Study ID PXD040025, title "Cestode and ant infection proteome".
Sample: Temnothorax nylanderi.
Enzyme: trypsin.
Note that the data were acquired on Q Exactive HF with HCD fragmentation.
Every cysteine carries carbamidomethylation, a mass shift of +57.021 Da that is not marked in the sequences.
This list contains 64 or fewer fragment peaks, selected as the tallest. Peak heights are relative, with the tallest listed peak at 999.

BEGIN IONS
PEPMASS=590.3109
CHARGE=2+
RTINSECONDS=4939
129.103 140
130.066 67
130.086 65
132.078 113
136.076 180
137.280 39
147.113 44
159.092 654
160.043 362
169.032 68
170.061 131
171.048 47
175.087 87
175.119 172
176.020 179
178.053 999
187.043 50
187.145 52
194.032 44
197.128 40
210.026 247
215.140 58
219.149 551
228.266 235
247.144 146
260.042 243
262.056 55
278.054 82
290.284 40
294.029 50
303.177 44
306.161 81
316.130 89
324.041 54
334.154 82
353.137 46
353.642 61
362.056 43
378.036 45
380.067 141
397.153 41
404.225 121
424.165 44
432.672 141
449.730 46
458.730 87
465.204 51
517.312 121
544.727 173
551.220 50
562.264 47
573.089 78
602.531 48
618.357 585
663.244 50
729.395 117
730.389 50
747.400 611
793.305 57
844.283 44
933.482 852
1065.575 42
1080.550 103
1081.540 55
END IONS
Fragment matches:
mz,ion
159.09,imm(W)
175.12,y1
187.15,TL-28 internal
197.13,TL-18 internal
215.14,TL internal
219.15,a2
247.14,b2
303.18,y2
306.16,FW-28 internal
316.13,WE internal
334.15,FW internal
404.23,y3
458.73,y7-17^2+
517.31,y4
562.26,b4
618.36,y5
729.40,y6-18
747.40,y6
933.48,y7
1080.55,y8
Proposed peptide: VFWETLTQR, possible, 50%; VFWETITQR, possible, 50%
The I/L forms fit the peaks equally well.
Neutral mass: 1178.607 Da